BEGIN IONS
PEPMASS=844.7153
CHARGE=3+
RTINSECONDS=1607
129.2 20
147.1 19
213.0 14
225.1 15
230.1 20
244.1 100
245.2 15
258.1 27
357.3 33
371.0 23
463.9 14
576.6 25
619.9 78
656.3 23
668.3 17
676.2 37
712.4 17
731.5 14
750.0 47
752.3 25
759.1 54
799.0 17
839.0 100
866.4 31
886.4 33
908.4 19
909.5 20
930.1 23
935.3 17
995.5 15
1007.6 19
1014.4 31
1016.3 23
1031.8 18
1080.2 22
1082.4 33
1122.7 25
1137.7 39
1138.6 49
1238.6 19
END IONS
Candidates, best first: {"EVKELYCYFCCHSNVEVHTTK": "fairly confident, 90%"}
Monoisotopic mass: 2531.1283 Da | Error: -1.7 ppm | Explained intensity: 34% | Source protein: Glycosyltransferase family 92 protein (XB5947713.L, A0A1L8F5Z1) | Location: 84-104 | Organism: Xenopus laevis | Measured neutral mass: 2531.124 Da | Stretches of unproven order: E1-K3, E4-Y6, C7-C11, S13-T20
Labelled peaks:
| m/z | ion |
|---|---|
| 147.1 | y1 |
| 1014.4 | y9 |
| 576.6 | y10^2 |
| 886.4 | y15^2 |
| 357.3 | b3 |
| 129.2 | y1-H2O |
| 230.1 | y2-H2O |
| 909.5 | y8-H2O |
| 244.1 | b4^2 or y4^2 |
| 839.0 | parent-H2O^3 |

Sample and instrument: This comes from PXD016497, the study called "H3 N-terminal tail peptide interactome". The origin of the sample is Xenopus laevis. Protein digestion was performed with trypsin. The spectra come from Orbitrap Fusion, and fragmentation was by HCD. Expect fragment mass errors of up to 0.5 m/z.